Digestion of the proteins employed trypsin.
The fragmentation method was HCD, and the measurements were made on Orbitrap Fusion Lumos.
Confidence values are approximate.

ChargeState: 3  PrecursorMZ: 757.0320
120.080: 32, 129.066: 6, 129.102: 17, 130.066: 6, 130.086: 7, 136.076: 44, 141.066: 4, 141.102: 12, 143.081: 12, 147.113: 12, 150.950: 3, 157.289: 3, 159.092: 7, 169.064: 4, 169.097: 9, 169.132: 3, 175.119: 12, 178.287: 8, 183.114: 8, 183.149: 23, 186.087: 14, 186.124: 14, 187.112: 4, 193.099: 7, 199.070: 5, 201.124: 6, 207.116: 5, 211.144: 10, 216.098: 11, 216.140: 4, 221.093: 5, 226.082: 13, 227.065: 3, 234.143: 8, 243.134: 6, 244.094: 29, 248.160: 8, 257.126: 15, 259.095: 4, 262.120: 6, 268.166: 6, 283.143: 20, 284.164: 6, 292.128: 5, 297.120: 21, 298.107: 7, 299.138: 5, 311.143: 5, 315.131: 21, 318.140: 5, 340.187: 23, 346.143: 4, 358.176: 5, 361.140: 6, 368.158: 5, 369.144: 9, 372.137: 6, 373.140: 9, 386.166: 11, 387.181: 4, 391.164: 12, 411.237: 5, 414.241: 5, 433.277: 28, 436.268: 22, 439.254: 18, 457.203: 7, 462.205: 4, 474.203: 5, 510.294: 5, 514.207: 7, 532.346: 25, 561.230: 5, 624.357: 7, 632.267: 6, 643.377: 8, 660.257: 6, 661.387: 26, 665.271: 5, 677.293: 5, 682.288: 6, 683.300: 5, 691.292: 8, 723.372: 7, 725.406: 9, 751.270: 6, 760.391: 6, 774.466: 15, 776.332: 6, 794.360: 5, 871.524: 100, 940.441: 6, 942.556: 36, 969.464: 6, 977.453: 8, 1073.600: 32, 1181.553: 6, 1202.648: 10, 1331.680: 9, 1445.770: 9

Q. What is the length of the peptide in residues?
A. 20 residues.

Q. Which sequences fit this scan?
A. AANEAGYFNEEMAPIEVK[Carbamidomethyl]TK
Conf.: 0.90
Next best: -

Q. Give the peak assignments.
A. 120.080 -> Imm-F, 129.066 -> AG internal, 129.102 -> y1-18, 130.086 -> y1-17, 136.076 -> Imm-Y, 141.102 -> AP-28 internal, 143.081 -> b2, 147.113 -> y1, 169.097 -> AP internal, 183.149 -> PI-28 internal, 186.087 -> AN internal, 193.099 -> GY-28 internal, 211.144 -> PI internal, 216.098 -> NE-28 internal, 221.093 -> GY internal, 226.082 -> NE-18 internal, 243.134 -> IE internal, 244.094 -> NE internal, 248.160 -> y2, 257.126 -> b3, 262.120 -> FN internal, 292.128 -> AGY internal, 297.120 -> ANE-18 internal, 315.131 -> ANE internal, 340.187 -> PIE internal, 368.158 -> b4-18, 369.144 -> b4-17, 386.166 -> b4, 391.164 -> FNE internal, 433.277 -> y3, 436.268 -> y7^2+, 439.254 -> PIEV internal, 457.203 -> b5, 532.346 -> y4, 643.377 -> y5-18, 660.257 -> b7-17, 661.387 -> y5, 677.293 -> b7, 723.372 -> y12^2+, 774.466 -> y6, 871.524 -> y7, 942.556 -> y8, 1073.600 -> y9, 1202.648 -> y10, 1331.680 -> y11

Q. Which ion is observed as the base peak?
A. For m/z 871.524, the assignment is y7: the last 7 residues (PIEVKTK), charge 1+.

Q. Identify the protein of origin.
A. 3-ketoacyl-CoA thiolase, mitochondrial (Acaa2, Q8BWT1), residues 192 to 211.

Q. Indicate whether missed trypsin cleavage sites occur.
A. None were missed.